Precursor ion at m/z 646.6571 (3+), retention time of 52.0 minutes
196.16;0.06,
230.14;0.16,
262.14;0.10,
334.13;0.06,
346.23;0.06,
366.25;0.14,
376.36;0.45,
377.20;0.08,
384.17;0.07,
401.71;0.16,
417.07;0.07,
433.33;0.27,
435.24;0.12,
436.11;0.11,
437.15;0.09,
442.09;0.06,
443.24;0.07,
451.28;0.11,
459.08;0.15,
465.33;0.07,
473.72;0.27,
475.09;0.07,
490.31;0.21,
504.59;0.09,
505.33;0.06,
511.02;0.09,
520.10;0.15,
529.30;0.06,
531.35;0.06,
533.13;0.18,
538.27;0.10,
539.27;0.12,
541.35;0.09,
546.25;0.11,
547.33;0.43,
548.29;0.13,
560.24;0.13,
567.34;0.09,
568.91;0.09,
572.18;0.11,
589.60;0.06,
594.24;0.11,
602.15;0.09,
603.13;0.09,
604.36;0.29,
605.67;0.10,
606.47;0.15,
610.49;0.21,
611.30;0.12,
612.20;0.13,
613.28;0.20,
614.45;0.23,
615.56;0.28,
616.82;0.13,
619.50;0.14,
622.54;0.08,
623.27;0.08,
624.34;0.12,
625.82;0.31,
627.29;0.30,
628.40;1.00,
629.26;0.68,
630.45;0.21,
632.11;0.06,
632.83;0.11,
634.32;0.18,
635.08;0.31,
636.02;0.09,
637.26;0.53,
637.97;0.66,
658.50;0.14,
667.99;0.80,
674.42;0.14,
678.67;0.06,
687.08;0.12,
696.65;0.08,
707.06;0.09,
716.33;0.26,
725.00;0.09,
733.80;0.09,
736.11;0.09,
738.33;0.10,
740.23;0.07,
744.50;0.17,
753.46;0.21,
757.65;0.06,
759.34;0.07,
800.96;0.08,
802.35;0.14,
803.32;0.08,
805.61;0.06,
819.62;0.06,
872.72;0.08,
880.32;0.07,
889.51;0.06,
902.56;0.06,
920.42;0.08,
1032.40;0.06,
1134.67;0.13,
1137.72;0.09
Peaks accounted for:
376.36	y1
433.33	y2
490.31	y3
547.33	y4
604.36	y5
346.23	y6++
920.42	y8
568.91	y10++
632.83	y12++
819.62	y16++
546.25	b4
802.35	b7
889.51	b8
567.34	b10++
667.99	b12++
725.00	b14++
753.46	b15++
744.50	b15-H2O++
377.20	y1 isotope
548.29	y4 isotope
803.32	b7 isotope
Candidate sequences:
1. [TMT6plex]-ASGTQGASEDNSGGGGK[TMT6plex] (prob. 99%)
Chemical formula: C71[13C]8H130N22[15N]2O32
Error: +0.1 ppm
Bonds covered: 13 of 16
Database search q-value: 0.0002
Source protein: Retinoic acid-induced protein 1 (RAI1, Q7Z5J4)
Position in protein: 1481-1497
Precursor neutral mass: 1936.949 Da
Order taken from the database: S2-T4, G6-A7

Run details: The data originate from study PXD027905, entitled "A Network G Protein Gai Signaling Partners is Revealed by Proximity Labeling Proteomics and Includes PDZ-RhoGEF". In terms of species, the sample is from Homo sapiens. Protein digestion was performed with trypsin. The spectra come from Orbitrap Fusion, and fragmentation was by CID. Fragment tolerance: 0.5 m/z.